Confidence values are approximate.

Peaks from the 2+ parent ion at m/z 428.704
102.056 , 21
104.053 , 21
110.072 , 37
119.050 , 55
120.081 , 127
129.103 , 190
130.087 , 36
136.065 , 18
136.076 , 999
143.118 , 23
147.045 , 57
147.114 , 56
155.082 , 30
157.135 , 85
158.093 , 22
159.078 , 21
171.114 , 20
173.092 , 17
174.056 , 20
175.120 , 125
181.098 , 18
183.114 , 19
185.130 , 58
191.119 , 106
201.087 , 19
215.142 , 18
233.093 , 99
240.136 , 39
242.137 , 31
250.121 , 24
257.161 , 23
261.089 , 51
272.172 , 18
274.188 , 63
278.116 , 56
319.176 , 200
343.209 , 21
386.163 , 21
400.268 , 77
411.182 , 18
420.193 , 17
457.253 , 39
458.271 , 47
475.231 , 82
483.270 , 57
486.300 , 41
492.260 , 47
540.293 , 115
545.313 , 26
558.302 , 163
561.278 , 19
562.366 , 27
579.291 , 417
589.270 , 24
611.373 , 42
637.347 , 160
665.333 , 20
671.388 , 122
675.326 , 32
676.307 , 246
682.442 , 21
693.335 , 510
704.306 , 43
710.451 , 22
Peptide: YNEAFGR
Posterior probability: 70%
Matched peaks: 175.120 y1 +R | 579.291 y5 | 693.335 y6 +N | 278.116 b2 +YN | 158.093 y1-NH3 | 561.278 y5-H2O | 675.326 y6-H2O | 676.307 y6-NH3 | 261.089 b2-NH3 | 250.121 a2 | 420.193 precursor-NH3^2 | 173.092 int. EA-CO | 201.087 int. EA | 102.056 Imm-E | 120.081 Imm-F | 136.076 Imm-Y

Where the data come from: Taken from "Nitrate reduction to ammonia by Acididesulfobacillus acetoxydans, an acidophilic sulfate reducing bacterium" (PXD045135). Sample from Acididesulfobacillus acetoxydans. Recorded for this sample: strain: DSM 29876; material: cells; medium: anoxic basal medium with glycerol and yeast extract; time: mid-exponential phase; treatment: sulfate as electron acceptor (20 mM sulfate). Peptides were generated by digestion with trypsin. The spectra come from Orbitrap Exploris 480, and fragmentation was by HCD.